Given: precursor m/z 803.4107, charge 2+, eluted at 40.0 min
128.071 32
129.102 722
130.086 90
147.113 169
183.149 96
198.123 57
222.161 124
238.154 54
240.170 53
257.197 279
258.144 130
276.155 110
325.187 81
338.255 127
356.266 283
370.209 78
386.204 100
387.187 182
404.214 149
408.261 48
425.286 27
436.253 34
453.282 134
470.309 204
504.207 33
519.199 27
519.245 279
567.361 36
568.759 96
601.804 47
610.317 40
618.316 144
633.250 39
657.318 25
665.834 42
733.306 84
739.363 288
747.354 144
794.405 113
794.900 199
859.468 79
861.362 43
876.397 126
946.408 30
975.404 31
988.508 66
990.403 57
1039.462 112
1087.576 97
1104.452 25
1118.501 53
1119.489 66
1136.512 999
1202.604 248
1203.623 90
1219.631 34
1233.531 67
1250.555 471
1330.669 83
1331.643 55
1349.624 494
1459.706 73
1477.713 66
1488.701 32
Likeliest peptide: KKVNPYEEVDQEK
How sure: very strong, 99%
Other contenders: none
Modified residues: none; Elemental formula: C70H112N18O25; Monoisotopic mass: 1604.8046 Da; Matched intensity: 87%; Source protein: Mitochondrial genome maintenance exonuclease 1 (MGME1, Q9BQP7); Species: Homo sapiens; Residues whose order the peaks leave open: none
Fragment assignments: 129.102 -> y1-H2O, 130.086 -> y1-NH3, 147.113 -> y1, 240.170 -> b2-NH3, 257.197 -> b2, 258.144 -> y2-H2O, 276.155 -> y2, 338.255 -> b3-H2O, 356.266 -> b3, 386.204 -> y3-H2O, 387.187 -> y3-NH3, 404.214 -> y3, 453.282 -> b4-NH3, 470.309 -> b4, 504.207 -> NPYE internal, 519.245 -> y4, 567.361 -> b5, 568.759 -> y9++, 601.804 -> b10++, 618.316 -> y5, 657.318 -> b11-NH3++, 665.834 -> b11++, 733.306 -> PYEEVD internal, 739.363 -> y12++, 747.354 -> y6, 794.405 -> parent-H2O++, 794.900 -> parent-NH3++, 859.468 -> b7, 876.397 -> y7, 988.508 -> b8, 1039.462 -> y8, 1087.576 -> b9, 1118.501 -> y9-H2O, 1119.489 -> y9-NH3, 1136.512 -> y9, 1202.604 -> b10, 1233.531 -> y10-NH3, 1250.555 -> y10, 1330.669 -> b11, 1349.624 -> y11, 1459.706 -> b12, 1477.713 -> y12

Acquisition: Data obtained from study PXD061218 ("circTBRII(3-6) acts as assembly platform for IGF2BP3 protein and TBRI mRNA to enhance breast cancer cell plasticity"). Organism: Homo sapiens. Conditions of this sample: strain: MDA-MB-231; material: cell lysate; extract: RNA pull-down with biotinylated antisense probe, on-bead tryptic digest. Proteins were cut into peptides with trypsin. Fragment spectra were generated by HCD and measured on Orbitrap Exploris 480.